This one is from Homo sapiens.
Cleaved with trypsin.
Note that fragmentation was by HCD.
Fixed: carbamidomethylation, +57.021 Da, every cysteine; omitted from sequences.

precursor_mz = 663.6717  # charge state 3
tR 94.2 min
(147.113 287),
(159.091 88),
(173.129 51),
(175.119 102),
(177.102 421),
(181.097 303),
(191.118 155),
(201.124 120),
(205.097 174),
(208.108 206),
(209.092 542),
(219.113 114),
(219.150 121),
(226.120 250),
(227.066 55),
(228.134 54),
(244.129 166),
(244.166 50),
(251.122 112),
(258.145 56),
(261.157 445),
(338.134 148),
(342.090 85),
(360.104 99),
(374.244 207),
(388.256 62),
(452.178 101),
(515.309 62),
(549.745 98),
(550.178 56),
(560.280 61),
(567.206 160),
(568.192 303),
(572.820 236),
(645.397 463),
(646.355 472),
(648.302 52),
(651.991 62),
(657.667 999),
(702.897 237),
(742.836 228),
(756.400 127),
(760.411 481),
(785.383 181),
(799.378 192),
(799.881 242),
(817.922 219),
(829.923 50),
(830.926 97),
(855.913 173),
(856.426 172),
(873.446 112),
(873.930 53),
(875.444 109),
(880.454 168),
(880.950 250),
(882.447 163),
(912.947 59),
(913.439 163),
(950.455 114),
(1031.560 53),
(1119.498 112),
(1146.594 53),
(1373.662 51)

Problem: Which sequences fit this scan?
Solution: QPEDDLFDRLN(deam)TGILNK (firm)

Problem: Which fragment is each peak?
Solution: 147.113 y1, 261.157 y2, 374.244 y3, 244.166 y4^2, 645.397 y6, 515.309 y9^2, 572.820 y10^2, 646.355 y11^2, 702.897 y12^2, 817.922 y14^2, 882.447 y15^2, 226.120 b2, 244.129 y2-17, 873.446 y15-18^2, 873.930 y15-17^2, 208.108 b2-18, 209.092 b2-17, 338.134 b3-17, 452.178 b4-18, 567.206 b5-18, 568.192 b5-17, 549.745 b9-18^2, 742.836 b13-18^2, 799.378 b14-18^2, 912.947 b16-18^2, 913.439 b16-17^2, 657.667 precursor-18^3, 228.134 int(LN), 360.104 int(EDD), 799.881 b14-18^2 isotope

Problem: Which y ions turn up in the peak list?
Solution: y1, y2, y3, y4, y6, y9, y10, y11, y12, y14 and y15.

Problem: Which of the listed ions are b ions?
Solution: b2.

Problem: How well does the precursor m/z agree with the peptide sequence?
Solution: The m/z should be 663.6690 in theory, so the error is +4.1 ppm.

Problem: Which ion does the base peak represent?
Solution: For m/z 657.667, the assignment is precursor-18^3: the whole peptide after loss of water.